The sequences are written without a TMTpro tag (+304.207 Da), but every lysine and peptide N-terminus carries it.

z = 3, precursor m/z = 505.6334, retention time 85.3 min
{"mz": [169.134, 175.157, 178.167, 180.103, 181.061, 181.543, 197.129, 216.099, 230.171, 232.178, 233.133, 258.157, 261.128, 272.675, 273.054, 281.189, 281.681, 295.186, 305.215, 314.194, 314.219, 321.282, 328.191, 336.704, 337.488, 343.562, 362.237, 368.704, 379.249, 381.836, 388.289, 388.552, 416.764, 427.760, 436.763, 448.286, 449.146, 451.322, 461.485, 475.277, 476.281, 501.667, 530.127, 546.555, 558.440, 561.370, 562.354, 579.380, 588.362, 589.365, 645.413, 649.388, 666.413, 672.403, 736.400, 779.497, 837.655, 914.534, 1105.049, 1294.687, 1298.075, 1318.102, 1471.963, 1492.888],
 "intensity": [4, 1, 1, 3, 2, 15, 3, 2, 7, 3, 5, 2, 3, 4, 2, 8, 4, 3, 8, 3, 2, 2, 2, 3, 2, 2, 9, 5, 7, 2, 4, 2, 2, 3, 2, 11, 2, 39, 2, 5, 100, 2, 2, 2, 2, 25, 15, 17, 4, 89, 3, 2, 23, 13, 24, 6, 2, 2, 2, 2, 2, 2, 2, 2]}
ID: GNIM(+15.99)LSQK (99%)
Molecular formula: C53[13C]14H117N13[15N]4O19S
Calculated monoisotopic mass: 1513.8783 Da
Mass error: +0.0 ppm
Share of listed intensity explained: 74%
Precursor neutral mass: 1513.878 Da
Residues the ladder does not order: none
Ions assigned: 216.10 [int(SQ)]; 233.13 [int(IM(+15.99)-CO)]; 261.13 [int(IM(+15.99))]; 281.68 [y2-NH3++]; 305.22 [cleaved tag]; 362.24 [b1]; 448.29 [a2]; 451.32 [y1]; 476.28 [b2]; 561.37 [a3]; 562.35 [y2-NH3]; 579.38 [y2]; 589.37 [b3]; 649.39 [y3-NH3]; 666.41 [y3]; 672.40 [b4-CH4SO]; 736.40 [b4]; 779.50 [y4]

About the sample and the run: Sample from Mus musculus. Sample conditions: strain: Ts65Dn x B6C3F1 offspring; material: cerebral cortex synaptic fraction; extract: Triton-insoluble synaptic fraction. The sample was digested using trypsin. Spectra from Orbitrap Fusion.